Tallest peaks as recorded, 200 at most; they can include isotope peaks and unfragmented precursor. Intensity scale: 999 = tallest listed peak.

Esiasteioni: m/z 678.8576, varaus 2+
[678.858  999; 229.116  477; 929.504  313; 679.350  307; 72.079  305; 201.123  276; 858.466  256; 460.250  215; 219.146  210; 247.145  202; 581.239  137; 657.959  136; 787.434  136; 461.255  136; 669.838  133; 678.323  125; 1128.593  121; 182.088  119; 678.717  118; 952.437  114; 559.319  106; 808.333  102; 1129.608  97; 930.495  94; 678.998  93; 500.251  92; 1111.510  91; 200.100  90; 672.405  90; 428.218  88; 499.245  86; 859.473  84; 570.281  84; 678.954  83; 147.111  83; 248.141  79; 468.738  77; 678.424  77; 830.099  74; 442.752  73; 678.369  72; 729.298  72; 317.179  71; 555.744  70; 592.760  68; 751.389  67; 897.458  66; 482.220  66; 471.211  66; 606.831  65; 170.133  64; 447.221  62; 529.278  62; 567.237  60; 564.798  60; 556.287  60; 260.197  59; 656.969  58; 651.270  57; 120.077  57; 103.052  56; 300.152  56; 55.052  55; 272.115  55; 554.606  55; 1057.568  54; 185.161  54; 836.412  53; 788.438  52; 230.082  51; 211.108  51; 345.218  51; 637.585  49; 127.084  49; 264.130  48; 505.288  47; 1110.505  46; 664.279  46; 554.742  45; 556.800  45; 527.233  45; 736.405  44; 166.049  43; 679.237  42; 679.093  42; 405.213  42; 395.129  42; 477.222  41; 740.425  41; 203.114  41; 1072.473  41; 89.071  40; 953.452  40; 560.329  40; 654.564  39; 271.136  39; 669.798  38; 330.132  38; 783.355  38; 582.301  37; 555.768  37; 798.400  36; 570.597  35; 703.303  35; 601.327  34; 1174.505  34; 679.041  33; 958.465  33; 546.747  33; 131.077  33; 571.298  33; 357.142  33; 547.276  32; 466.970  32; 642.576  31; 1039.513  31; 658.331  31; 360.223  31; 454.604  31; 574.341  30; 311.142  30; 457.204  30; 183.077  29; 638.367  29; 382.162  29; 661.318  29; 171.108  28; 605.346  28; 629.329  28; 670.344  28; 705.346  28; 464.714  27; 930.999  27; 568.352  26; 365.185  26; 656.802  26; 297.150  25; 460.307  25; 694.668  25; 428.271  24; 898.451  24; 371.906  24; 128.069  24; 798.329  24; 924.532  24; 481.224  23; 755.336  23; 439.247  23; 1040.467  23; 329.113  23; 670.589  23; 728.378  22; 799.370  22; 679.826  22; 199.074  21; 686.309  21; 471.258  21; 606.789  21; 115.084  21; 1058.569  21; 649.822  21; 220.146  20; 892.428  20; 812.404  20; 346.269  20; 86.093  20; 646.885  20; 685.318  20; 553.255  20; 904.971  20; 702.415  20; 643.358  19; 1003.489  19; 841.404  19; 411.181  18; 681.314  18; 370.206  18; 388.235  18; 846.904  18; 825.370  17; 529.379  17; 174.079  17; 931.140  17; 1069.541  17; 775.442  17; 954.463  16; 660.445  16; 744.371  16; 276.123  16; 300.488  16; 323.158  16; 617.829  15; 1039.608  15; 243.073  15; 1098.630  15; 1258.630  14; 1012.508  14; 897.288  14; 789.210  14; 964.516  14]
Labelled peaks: 678.858: precursor++, 229.116: b2, 929.504: y9, 72.079: Imm-V, 201.123: a2, 858.466: y8, 460.250: y4, 787.434: y7, 461.255: y4 isotope, 669.838: precursor-H2O++, 1128.593: y11, 559.319: y5, 672.405: y6, 428.218: b4, 499.245: b5, 859.473: y8 isotope, 570.281: b6, 897.458: b9, 482.220: b5-NH3, 529.278: y10++, 564.798: y11++, 556.287: y11-NH3++, 300.152: b3, 1057.568: y10, 788.438: y7 isotope, 211.108: b2-H2O, 345.218: y3, 271.136: internal AQA, 798.400: b8, 629.329: y12++, 670.344: precursor-H2O++ isotope, 471.258: a5, 1058.569: y10 isotope, 86.093: Imm-L/I, 685.318: b7, 553.255: b6-NH3, 411.181: b4-NH3, 1012.508: b10
Assignment: VEAQAADLVDGLR
Est. probability: 0.99
Modified residues: none; Formula: C57H97N17O21; Calculated mass: 1355.7045 Da; Share of listed intensity explained: 39%; Bonds covered: 10 of 12; From protein: Uncharacterized protein (L484_002346, W9RR71); Location: 172-184; Measured neutral mass: 1355.701 Da

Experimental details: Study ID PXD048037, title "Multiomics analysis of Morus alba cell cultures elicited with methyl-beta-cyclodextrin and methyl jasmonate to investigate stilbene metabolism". Sample source (organism): Morus alba. Conditions of this sample: material: suspension culture cells; extract: total protein, phenol extraction, tryptic digest. The protein sample was treated with trypsin for digestion. Setup: 6550 iFunnel Q-TOF LC/MS, CID.